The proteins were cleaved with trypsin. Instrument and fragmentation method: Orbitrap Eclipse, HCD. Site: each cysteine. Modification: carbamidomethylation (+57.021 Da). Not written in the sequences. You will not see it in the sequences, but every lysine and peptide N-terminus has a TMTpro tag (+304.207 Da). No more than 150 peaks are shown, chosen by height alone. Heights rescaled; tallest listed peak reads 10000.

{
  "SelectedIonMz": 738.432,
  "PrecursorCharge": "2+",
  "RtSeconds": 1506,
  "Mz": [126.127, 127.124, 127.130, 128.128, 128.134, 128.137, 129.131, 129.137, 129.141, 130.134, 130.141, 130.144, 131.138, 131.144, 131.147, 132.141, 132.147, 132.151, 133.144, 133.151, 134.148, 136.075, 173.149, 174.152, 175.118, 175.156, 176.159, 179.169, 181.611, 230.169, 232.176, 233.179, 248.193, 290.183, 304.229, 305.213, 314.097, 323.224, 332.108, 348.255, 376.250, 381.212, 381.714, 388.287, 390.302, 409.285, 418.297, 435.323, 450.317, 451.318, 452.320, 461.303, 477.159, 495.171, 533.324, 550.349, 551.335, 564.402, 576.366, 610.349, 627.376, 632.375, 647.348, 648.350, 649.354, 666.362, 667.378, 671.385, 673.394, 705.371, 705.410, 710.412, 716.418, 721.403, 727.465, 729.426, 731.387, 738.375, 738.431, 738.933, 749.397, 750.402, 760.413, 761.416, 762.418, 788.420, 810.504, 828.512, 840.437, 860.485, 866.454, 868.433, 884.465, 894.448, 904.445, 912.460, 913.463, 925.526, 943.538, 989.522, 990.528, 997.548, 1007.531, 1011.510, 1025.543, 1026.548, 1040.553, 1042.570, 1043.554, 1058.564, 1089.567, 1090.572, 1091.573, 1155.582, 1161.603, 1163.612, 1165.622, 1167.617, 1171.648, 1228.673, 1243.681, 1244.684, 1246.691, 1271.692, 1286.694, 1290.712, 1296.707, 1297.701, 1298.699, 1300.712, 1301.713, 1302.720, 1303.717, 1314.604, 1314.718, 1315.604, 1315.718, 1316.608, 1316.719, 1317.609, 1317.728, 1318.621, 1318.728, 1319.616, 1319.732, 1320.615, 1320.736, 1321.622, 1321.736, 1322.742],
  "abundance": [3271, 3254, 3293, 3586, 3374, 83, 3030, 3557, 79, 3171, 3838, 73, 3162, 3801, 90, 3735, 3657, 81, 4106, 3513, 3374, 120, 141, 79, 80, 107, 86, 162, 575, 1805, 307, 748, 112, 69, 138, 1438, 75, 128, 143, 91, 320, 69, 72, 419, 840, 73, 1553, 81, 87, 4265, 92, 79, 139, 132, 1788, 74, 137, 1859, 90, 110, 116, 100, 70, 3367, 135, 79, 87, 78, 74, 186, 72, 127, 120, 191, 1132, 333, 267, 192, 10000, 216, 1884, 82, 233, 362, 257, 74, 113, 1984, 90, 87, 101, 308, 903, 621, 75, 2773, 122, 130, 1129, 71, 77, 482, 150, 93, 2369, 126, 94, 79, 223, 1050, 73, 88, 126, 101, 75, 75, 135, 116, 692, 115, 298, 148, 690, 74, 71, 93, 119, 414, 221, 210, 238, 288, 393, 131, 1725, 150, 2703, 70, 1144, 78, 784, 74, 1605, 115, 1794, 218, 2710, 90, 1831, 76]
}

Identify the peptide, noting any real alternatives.
LDDTYIK
How sure: very high, 99%

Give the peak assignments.
126.13 reporter ion, 127.12 reporter ion, 127.13 reporter ion, 128.13 reporter ion, 128.13 reporter ion, 128.14 reporter ion, 129.13 reporter ion, 129.14 reporter ion, 129.14 reporter ion, 130.13 reporter ion, 130.14 reporter ion, 130.14 reporter ion, 131.14 reporter ion, 131.14 reporter ion, 131.15 reporter ion, 132.14 reporter ion, 132.15 reporter ion, 132.15 reporter ion, 133.14 reporter ion, 133.15 reporter ion, 134.15 reporter ion, 136.08 Imm-Y, 305.21 tag ion, 314.10 int(DDT-H2O), 332.11 int(DDT), 390.30 a1, 418.30 b1, 451.32 y1, 452.32 y1 13C, 495.17 int(DDTY), 533.32 b2, 564.40 y2, 648.35 b3, 649.35 b3 13C, 721.40 a4, 727.47 y3, 729.43 precursor-H2O(2+), 731.39 b4-H2O, 738.43 precursor(2+), 738.93 precursor(2+) 13C, 749.40 b4, 750.40 b4 13C, 810.50 y4-H2O, 828.51 y4, 884.47 a5, 894.45 b5-H2O, 912.46 b5, 913.46 b5 13C, 925.53 y5-H2O, 943.54 y5, 997.55 a6, 1007.53 b6-H2O, 1025.54 b6, 1026.55 b6 13C, 1040.55 y6-H2O, 1058.56 y6

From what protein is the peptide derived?
DnaJ homolog subfamily C member 7 (DNAJC7, Q99615), residues 323 to 329.

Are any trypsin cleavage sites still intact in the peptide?
Missed cleavages: none.